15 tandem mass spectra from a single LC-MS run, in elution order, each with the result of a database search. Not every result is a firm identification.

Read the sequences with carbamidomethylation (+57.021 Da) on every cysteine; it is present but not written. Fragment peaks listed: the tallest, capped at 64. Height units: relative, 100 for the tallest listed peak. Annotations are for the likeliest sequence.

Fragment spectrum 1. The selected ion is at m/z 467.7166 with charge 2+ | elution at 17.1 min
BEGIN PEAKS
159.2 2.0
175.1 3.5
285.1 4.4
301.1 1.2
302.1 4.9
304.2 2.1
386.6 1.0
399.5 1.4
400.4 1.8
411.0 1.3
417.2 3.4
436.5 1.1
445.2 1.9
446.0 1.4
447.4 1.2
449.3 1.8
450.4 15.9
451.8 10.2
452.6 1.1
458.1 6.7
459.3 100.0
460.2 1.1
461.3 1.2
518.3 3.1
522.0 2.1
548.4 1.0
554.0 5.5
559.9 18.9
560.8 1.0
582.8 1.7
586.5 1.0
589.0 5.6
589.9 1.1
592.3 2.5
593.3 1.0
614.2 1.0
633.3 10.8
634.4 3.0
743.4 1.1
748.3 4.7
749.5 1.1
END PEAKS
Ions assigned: 633.3 [y5]; 302.1 [b2]; 748.3 [y6]; 285.1 [b2-NH3]; 175.1 [y1]; 634.4 [y5 iso1]; 304.2 [y2]; 749.5 [y6 iso1]
First choice: WDDTIER
How sure: high, 90%
Molecular formula: C40H59N11O15 | Calculated monoisotopic mass: 933.4192 Da | Species: Trypanosoma brucei

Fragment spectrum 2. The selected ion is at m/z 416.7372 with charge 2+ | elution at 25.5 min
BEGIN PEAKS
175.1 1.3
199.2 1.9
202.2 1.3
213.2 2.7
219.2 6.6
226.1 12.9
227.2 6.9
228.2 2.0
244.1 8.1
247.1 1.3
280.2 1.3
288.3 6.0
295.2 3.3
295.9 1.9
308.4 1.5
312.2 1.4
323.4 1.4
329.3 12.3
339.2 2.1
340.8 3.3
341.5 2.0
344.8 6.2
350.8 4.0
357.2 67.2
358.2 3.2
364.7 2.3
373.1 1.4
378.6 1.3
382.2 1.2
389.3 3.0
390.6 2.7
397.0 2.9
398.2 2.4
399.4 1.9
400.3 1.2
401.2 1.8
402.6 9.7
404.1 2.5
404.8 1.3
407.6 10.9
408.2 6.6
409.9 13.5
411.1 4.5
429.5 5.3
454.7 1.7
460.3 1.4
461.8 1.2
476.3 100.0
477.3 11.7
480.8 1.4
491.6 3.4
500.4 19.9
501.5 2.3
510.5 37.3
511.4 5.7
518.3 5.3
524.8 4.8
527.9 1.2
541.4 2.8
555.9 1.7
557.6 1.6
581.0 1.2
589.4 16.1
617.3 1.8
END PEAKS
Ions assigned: 476.3 [y4]; 357.2 [b4]; 589.4 [y5]; 226.1 [b3-H2O]; 329.3 [a4]; 477.3 [y4 iso1]; 407.6 [precursor-H2O^2+]; 244.1 [b3]; 358.2 [b4 iso1]; 339.2 [b4-H2O]
First choice: GSVIPFGR
How sure: moderate, 80%

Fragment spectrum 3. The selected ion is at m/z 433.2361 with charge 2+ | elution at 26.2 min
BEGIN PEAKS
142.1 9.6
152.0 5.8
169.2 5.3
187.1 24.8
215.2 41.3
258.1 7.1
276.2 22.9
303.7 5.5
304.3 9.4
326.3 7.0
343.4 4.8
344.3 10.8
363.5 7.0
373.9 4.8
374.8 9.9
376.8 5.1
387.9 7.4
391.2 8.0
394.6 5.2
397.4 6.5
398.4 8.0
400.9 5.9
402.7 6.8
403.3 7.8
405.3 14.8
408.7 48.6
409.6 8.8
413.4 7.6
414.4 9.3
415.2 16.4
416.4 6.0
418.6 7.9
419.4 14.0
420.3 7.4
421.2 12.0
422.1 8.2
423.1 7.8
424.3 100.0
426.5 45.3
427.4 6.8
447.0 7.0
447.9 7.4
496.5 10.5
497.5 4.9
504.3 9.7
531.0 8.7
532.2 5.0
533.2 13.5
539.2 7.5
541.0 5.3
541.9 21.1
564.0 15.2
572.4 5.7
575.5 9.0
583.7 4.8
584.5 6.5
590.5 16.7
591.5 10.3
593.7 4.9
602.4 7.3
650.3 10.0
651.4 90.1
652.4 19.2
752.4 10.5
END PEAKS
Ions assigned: 424.3 [precursor-H2O^2+]; 651.4 [y5]; 215.2 [b2]; 187.1 [a2]; 276.2 [y2]; 652.4 [y5 iso1]; 590.5 [b5]; 344.3 [b3-H2O]; 752.4 [y6]; 504.3 [y4]; 391.2 [y3]; 258.1 [y2-H2O]; 572.4 [b5-H2O]
First choice: LTFLDEK
How sure: high, 85%
Molecular formula: C40H64N8O13 | Calculated monoisotopic mass: 864.4593 Da | Species: Trypanosoma brucei

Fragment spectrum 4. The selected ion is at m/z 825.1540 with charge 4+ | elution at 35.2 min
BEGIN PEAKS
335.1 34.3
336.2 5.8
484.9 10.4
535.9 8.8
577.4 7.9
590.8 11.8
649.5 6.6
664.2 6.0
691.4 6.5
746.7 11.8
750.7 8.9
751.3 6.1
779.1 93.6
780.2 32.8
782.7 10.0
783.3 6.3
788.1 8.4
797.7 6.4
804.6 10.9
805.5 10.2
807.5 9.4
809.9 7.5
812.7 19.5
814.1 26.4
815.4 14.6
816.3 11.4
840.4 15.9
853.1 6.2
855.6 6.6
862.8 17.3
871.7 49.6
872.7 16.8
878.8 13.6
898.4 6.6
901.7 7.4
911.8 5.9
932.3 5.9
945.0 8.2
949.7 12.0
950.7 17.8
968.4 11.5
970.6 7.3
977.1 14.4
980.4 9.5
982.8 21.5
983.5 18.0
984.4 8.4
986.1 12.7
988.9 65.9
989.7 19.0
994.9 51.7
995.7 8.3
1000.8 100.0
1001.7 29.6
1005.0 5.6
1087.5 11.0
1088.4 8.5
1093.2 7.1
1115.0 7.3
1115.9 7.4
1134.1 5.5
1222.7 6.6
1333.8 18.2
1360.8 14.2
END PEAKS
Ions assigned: -
First choice: not identified

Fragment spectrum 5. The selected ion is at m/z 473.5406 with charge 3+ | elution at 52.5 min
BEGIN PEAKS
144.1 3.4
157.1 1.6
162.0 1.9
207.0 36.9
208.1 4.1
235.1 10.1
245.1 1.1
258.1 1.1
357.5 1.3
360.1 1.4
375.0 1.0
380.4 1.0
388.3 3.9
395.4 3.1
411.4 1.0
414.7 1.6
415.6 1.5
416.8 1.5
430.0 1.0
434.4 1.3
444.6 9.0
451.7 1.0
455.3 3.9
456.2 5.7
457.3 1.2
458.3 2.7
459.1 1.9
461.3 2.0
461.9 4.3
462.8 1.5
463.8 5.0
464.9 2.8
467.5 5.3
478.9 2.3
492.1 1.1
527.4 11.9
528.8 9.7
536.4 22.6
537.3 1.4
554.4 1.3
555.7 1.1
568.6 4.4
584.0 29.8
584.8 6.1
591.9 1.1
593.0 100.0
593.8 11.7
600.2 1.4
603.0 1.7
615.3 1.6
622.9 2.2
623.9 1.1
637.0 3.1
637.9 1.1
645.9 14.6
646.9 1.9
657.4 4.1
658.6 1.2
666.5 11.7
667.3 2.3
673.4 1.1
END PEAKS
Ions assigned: -
First choice: unknown

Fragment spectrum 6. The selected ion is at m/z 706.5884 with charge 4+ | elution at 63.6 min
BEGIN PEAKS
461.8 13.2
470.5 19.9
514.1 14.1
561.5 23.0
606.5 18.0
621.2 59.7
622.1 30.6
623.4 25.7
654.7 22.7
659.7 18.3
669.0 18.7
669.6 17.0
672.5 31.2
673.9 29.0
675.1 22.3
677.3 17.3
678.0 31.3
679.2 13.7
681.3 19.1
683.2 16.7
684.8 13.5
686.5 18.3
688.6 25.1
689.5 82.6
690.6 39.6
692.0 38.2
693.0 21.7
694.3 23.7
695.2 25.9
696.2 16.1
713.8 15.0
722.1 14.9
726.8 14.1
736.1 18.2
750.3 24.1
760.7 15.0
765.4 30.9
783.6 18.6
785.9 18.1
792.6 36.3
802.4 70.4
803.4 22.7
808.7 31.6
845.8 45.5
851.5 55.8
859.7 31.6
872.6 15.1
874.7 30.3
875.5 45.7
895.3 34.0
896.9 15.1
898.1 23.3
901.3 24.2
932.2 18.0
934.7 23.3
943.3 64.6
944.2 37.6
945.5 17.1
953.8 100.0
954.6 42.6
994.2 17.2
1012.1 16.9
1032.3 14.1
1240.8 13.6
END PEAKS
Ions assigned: -
First choice: not identified

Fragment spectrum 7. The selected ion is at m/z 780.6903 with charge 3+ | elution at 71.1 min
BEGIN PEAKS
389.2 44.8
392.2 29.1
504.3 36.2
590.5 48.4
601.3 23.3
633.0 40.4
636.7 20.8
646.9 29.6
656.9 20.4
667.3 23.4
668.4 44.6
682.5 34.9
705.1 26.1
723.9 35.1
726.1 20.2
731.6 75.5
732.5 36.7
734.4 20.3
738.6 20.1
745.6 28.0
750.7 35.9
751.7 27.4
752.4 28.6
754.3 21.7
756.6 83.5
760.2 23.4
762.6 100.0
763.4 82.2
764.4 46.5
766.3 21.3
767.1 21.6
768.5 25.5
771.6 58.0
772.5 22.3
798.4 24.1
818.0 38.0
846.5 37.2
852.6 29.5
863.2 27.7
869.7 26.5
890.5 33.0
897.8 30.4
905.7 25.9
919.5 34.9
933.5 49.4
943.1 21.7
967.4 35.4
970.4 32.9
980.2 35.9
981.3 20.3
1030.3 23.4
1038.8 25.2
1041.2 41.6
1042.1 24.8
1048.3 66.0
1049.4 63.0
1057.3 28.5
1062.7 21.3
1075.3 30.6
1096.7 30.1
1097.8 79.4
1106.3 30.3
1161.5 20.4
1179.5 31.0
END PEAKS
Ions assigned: -
First choice: no confident match

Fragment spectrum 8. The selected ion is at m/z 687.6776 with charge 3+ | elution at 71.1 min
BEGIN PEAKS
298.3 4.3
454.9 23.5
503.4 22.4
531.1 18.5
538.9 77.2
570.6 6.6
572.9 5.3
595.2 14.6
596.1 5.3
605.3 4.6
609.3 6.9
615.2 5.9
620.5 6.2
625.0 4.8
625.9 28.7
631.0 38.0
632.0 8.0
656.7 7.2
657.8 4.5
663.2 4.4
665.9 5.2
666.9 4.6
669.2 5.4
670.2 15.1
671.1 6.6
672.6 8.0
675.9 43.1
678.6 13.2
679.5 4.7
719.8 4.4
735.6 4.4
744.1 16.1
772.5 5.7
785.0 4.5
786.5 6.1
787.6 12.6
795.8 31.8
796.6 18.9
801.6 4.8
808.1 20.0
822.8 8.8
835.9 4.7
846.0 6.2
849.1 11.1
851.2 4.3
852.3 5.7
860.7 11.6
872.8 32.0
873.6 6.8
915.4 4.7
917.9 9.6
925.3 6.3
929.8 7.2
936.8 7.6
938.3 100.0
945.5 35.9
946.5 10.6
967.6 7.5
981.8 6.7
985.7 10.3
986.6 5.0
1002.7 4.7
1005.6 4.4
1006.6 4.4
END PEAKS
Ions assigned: 938.3 [y15^2+]; 538.9 [y8^2+]; 631.0 [y10^2+]; 872.8 [y14^2+]; 625.9 [y15^3+]; 454.9 [y6^2+]; 503.4 [y7^2+]; 808.1 [y13^2+]; 744.1 [y12^2+]; 670.2 [b6-H2O]; 595.2 [y9^2+]; 985.7 [b9]; 671.1 [b6-H2O iso1]; 986.6 [b9 iso1]; 801.6 [b7]; 1005.6 [y7]; 851.2 [b15^2+]
First choice: SVMEQLLALAPHCSYWR
How sure: moderate, 80%

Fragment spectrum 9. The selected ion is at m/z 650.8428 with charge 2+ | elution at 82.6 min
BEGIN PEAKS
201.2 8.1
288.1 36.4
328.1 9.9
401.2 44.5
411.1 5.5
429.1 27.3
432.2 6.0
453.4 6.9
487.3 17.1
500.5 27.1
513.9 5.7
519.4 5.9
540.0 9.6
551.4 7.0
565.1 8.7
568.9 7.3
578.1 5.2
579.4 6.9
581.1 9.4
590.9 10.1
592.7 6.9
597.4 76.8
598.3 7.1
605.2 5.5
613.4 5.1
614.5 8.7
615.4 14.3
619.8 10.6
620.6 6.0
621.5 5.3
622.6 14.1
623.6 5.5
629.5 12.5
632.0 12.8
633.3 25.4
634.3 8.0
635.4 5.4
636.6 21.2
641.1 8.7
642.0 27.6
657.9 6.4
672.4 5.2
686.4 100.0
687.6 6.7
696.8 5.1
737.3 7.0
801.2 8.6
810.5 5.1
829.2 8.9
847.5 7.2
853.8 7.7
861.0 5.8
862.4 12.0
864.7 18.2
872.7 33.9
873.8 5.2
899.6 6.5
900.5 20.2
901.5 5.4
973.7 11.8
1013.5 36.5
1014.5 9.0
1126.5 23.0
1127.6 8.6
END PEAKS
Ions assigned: -
First choice: no reliable match

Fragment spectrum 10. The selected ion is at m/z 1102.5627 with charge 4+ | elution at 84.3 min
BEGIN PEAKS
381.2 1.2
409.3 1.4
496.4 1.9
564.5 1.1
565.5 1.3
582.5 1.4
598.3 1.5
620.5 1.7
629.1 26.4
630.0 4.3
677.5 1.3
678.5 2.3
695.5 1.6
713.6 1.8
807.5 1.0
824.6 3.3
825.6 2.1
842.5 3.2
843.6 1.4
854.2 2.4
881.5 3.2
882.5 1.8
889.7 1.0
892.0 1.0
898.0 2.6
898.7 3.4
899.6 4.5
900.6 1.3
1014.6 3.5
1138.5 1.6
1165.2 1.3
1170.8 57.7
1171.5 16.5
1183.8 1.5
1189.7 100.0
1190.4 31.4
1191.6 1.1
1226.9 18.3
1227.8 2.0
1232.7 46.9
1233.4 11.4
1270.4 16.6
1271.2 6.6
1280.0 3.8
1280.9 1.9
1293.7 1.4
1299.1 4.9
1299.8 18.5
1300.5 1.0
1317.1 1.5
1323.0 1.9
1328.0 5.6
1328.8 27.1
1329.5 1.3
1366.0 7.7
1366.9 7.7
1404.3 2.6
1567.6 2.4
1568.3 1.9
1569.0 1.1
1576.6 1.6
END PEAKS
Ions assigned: 1189.7 [y32^3+ or b12-NH3]; 1232.7 [y33^3+]; 629.1 [y12^2+]; 1270.4 [y34^3+]; 1171.5 [b22^2+ or y20^2+]; 1366.9 [b13]; 1366.0 [y37^3+]; 899.6 [b9]; 1280.0 [y22^2+]; 1014.6 [y27^3+]; 824.6 [b8-H2O]; 842.5 [b8]; 881.5 [b9-H2O]; 898.0 [y16^2+]; 882.5 [b9-H2O iso1]; 843.6 [b8 iso1]; 900.6 [b9 iso1]
First choice: QALLSSLEGPLPCPAAEDESLYRDYLFDPNRIFGAGGLVR
How sure: high, 90%
Molecular formula: C197H304N52O61S | Calculated monoisotopic mass: 4406.2005 Da | Species: Trypanosoma brucei

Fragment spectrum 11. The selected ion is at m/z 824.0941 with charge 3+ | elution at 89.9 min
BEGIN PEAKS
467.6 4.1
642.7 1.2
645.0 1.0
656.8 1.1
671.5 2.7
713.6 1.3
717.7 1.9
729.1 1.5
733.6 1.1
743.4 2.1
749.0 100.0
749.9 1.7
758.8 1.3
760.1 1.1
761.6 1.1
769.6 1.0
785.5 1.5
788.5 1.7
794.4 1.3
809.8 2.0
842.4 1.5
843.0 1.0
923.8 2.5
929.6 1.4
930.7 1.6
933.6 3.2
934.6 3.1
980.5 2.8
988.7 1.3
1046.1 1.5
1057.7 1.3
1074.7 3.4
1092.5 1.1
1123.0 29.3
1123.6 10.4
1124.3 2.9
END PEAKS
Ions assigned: -
First choice: not identified

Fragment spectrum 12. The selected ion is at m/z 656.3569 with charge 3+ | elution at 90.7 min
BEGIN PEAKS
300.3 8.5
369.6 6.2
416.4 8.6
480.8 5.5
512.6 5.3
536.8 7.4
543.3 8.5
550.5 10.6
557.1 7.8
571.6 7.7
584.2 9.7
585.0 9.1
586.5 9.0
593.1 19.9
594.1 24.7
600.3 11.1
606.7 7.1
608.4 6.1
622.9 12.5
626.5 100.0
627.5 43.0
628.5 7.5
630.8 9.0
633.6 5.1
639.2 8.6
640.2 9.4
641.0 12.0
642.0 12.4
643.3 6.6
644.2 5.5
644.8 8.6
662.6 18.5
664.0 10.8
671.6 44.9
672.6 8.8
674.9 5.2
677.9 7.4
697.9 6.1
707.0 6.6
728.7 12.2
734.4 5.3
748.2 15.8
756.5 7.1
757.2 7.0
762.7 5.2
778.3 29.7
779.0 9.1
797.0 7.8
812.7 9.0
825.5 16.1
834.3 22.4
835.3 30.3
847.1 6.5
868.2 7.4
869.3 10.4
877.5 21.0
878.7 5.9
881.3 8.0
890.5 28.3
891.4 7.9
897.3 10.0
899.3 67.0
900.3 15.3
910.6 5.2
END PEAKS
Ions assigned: -
First choice: no reliable match

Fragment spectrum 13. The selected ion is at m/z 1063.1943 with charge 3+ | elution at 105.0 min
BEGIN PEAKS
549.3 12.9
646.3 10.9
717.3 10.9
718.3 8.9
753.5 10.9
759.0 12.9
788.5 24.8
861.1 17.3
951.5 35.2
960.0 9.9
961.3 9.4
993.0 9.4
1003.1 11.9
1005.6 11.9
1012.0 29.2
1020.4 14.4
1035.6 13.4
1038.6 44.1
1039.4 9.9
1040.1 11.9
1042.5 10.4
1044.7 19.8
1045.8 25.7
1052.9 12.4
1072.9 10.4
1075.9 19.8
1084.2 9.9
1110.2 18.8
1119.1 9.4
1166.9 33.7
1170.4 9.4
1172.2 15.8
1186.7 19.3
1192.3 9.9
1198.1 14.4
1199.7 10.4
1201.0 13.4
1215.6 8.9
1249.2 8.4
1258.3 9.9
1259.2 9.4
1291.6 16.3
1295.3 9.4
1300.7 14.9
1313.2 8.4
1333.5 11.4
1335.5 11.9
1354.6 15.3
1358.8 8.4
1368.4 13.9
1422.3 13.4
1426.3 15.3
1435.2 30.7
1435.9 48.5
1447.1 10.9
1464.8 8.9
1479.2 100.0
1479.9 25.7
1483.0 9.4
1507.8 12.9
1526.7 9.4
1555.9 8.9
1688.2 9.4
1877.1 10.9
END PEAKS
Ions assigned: 1479.2 [b27^2+]; 1038.6 [y9]; 951.5 [y8]; 1166.9 [y11]; 1435.2 [b26^2+]; 788.5 [y7]; 1075.9 [b20^2+]; 1186.7 [y21^2+]; 1110.2 [b21-H2O^2+]; 1291.6 [b12]; 1426.3 [b26-H2O^2+]; 646.3 [b12^2+]; 1039.4 [y9 iso1]; 1258.3 [b23^2+]; 1119.1 [b21^2+]; 1555.9 [y14]; 1249.2 [b23-H2O^2+]; 1313.2 [b24-H2O^2+]
First choice: DLASRGDTEFQALVEFIEGASYDQLISGR
How sure: high, 90%
Molecular formula: C139H215N37O49 | Calculated monoisotopic mass: 3186.5469 Da | Species: Trypanosoma brucei

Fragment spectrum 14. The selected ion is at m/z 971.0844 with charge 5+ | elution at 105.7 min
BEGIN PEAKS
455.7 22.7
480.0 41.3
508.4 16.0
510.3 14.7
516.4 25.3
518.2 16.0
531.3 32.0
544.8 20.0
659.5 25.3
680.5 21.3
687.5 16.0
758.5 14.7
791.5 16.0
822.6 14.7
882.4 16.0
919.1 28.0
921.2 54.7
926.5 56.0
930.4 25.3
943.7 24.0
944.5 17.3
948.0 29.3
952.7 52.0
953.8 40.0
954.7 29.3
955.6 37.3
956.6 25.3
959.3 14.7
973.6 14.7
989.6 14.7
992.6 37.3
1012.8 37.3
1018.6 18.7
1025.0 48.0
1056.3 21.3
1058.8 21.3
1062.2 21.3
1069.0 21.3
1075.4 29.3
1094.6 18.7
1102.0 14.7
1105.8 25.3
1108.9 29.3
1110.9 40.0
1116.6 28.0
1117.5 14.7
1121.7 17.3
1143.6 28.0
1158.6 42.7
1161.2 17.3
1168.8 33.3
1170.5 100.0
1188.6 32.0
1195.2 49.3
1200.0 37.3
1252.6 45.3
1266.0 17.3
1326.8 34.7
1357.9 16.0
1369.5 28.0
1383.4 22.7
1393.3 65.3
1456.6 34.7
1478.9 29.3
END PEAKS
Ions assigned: -
First choice: unknown

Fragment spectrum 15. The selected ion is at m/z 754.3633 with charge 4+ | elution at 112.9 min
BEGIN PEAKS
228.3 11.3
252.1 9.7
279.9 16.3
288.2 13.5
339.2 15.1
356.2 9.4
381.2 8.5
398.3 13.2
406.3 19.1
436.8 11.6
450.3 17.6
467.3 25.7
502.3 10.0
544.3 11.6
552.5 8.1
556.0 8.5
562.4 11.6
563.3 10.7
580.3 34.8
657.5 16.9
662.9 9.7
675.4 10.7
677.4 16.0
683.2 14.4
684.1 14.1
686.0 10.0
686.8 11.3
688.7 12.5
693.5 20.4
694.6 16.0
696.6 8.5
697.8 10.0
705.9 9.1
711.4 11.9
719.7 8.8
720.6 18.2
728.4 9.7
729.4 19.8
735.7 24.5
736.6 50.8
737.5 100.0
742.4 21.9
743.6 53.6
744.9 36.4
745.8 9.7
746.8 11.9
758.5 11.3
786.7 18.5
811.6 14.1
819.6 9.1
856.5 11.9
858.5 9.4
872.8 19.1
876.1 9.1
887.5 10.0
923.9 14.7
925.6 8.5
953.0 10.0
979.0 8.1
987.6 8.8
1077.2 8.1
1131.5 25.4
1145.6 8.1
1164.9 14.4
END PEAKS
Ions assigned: -
First choice: unknown

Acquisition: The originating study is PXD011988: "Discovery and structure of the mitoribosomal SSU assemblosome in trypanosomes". The biological source of the sample is Trypanosoma brucei brucei TREU927. Recorded for this sample: strain: TREU927; material: affinity-purified mitoribosomal small subunit assembly intermediate. The peptides come from proteins digested with trypsin. Run on LTQ Orbitrap Elite. Fragment m/z values are accurate only to about 0.5.